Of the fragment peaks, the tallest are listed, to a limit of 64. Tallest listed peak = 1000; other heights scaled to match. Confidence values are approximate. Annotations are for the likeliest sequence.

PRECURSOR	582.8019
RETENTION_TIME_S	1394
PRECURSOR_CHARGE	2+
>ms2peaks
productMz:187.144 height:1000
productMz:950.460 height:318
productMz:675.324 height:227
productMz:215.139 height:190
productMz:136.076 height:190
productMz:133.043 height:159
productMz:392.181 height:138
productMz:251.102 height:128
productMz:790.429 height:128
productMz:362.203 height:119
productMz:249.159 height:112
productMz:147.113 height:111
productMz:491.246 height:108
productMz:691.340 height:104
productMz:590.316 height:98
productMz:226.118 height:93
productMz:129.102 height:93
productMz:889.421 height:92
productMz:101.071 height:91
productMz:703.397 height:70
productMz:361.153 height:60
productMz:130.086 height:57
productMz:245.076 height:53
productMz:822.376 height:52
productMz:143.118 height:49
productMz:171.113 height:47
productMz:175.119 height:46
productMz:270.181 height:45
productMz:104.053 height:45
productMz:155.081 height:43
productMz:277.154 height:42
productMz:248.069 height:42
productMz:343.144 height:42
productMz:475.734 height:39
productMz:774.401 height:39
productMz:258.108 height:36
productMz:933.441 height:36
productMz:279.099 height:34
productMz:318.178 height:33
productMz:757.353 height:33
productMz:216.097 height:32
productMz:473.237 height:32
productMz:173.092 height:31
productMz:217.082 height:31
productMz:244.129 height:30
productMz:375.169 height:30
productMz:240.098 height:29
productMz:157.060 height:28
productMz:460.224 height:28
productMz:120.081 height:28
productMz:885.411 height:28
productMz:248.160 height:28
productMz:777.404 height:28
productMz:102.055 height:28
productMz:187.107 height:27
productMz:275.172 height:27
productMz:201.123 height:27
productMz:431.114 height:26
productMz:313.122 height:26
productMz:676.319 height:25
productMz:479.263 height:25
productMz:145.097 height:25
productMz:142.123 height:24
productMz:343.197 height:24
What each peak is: [(147.11, "y1 +K"), (275.17, "y2 +Q"), (362.20, "y3 +S"), (491.25, "y4 +E"), (590.32, "y5 +V"), (703.40, "y6 +L"), (790.43, "y7 +S"), (950.46, "y8 +C(cam)"), (475.73, "y8^2"), (215.14, "b2 +TI"), (375.17, "b3 +C(cam)"), (129.10, "y1-H2O"), (130.09, "y1-NH3"), (473.24, "y4-H2O"), (343.20, "y6-H2O^2"), (933.44, "y8-NH3"), (187.14, "a2"), (201.12, "int. SL"), (216.10, "int. SQ"), (217.08, "int. ES"), (248.07, "int. C(cam)S"), (343.14, "int. IC(cam)S-H2O"), (361.15, "int. IC(cam)S"), (460.22, "int. C(cam)SLV"), (101.07, "Imm-Q"), (102.06, "Imm-E"), (133.04, "Imm-C(cam)")]
Call: TIC(cam)SLVESQK
How sure: confident, 99%
Could also be: none close
Mods: carbamidomethylation on C3 | Elemental formula: C48H85N13O18S | Theoretical neutral mass: 1163.5856 Da | Intensity explained: 59% | Cleavages seen: 8 of 9 | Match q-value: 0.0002 | From protein: Kinesin-like protein KIF11 (KIF11, P52732) | Residues: 693-702 | Order taken from the database: T1-I2

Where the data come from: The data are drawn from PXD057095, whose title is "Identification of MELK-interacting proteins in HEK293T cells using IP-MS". Taxonomy: Homo sapiens. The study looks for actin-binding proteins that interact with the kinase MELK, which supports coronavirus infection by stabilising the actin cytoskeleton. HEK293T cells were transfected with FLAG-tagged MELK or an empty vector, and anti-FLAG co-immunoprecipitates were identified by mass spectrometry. Sample details: strain: HEK293T; material: cell lysate; extract: anti-FLAG immunoprecipitate, 3×FLAG peptide eluate; time: 48 h after transfection. Protein digestion was performed with trypsin. Note that the data were acquired on Q Exactive HF with HCD fragmentation.